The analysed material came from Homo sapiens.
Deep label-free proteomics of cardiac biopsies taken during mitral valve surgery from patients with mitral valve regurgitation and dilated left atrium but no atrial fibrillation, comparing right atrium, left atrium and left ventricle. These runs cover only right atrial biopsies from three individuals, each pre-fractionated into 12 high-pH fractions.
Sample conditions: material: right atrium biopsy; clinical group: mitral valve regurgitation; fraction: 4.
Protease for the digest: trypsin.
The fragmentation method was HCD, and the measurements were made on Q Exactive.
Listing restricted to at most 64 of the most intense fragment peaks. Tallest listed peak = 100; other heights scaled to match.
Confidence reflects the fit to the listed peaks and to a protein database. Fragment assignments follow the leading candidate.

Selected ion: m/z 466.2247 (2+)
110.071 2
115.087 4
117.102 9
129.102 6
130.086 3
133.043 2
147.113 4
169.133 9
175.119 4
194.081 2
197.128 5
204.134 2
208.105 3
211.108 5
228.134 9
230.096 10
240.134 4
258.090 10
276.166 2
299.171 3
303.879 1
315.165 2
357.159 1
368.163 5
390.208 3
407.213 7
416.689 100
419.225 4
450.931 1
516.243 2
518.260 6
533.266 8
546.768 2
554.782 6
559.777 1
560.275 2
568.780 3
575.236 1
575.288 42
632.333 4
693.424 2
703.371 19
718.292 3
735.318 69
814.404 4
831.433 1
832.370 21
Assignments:
416.689,y7++
735.318,y6
575.288,y5
832.370,y7
258.090,internal PC[Carbamidomethyl]
230.096,internal PC[Carbamidomethyl]-CO
169.133,a2
368.163,y6++
197.128,b2
175.119,y1
390.208,y3
718.292,y6-NH3
133.043,imm. C(cam)
276.166,y2
357.159,b3
Call: VPC[Carbamidomethyl]GQNTR (confidence 99%)
PTMs: carbamidomethylation on C3; Molecular formula: C36H62N14O13S; Precursor mass error: +0.7 ppm; Bond coverage: 6 of 7; Protein match: Titin (TTN, Q8WZ42); Organism: Homo sapiens; Precursor neutral mass: 930.435 Da